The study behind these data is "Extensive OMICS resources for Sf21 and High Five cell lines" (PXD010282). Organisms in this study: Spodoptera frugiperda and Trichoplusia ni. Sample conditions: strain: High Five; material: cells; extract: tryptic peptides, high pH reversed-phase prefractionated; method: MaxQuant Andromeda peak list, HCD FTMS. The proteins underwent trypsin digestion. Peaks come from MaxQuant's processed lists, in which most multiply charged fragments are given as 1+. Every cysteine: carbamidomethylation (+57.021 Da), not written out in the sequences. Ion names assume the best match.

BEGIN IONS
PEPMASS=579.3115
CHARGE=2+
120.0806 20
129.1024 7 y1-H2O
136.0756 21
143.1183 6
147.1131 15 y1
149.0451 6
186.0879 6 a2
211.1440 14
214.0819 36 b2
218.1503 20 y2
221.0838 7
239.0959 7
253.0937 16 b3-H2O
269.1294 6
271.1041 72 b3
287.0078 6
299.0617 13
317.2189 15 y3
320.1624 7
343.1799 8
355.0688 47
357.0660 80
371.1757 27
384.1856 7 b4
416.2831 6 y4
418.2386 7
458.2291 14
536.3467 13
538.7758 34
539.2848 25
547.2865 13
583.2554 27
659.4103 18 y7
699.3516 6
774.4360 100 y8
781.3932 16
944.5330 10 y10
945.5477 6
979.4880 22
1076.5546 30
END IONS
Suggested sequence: [Formyl]-NAGIDGSVVVAK - high
Monoisotopic mass: 1156.6088 Da
Bonds covered: 8 of 11